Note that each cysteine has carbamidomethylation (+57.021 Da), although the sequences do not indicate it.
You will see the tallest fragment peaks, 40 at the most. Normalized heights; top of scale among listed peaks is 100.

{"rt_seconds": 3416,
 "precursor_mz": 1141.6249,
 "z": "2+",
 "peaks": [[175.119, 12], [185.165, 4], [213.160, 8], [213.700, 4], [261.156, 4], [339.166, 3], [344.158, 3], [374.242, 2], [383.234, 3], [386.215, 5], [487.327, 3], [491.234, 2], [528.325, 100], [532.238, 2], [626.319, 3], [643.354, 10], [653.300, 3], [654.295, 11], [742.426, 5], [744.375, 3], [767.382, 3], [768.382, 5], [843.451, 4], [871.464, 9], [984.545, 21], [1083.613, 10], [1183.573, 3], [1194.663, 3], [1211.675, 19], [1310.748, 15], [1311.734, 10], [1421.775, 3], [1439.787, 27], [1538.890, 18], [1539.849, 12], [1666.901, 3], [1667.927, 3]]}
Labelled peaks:
175.119 → y1 +R
528.325 → y4 +PQK
643.354 → y5 +D
742.426 → y6 +V
871.464 → y7 +E
984.545 → y8 +L
1083.613 → y9 +V
1211.675 → y10 +Q
1310.748 → y11 +V
1439.787 → y12 +E
1666.901 → y14 +QV
213.160 → b2 +IV
843.451 → b8
626.319 → y5-17
1194.663 → y10-17
1421.775 → y12-18
383.234 → b4-18
185.165 → a2
344.158 → int(SQQ)
Rank 1: IVSTSQQVEVQVLEVDPQKR
Assignment confidence: 99%
Alternative assignments: none
Modified residues: none | Molecular formula: C98H168N28O34 | Calculated mass: 2281.2278 Da | Explained intensity: 73% | Backbone bonds with an ion: 12 of 19 | Residues the ladder does not order: I1-V2, S3-Q6, Q7-V8, P17-K19

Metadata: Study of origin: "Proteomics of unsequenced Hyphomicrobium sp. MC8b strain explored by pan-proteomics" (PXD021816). The sample comes from Hyphomicrobium sp. MC8b. Digestion was done with trypsin. Spectra were acquired on Q Exactive HF.